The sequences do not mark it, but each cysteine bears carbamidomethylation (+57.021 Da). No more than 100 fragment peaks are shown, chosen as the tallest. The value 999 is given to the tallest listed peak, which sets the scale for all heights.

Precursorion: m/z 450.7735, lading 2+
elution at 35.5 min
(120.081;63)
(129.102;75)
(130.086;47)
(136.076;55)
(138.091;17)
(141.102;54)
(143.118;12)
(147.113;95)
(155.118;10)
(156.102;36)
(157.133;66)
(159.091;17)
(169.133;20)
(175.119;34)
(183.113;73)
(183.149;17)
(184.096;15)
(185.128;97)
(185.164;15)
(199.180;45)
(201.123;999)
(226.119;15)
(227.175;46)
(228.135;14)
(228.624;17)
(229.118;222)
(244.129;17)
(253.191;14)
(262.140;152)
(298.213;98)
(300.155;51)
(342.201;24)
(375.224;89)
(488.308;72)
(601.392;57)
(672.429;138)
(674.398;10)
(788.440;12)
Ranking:
- DLALLIDK - moderate, 80%
- DLALLLDK - very weak, 15%
Precursor neutral mass: 899.532 Da
Fragment ions (first sequence):
- 147.113: y1
- 262.140: y2
- 375.224: y3
- 488.308: y4
- 601.392: y5
- 672.429: y6
- 229.118: b2
- 300.155: b3
- 129.102: y1-H2O
- 130.086: y1-NH3
- 244.129: y2-H2O
- 201.123: a2
- 157.133: int. LA-CO
- 185.128: int. LA
- 199.180: int. LL-CO
- 227.175: int. LL
- 298.213: int. LAL
- 342.201: int. LID

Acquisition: Cleavage enzyme: trypsin. Run on Q Exactive HF, fragmented with HCD.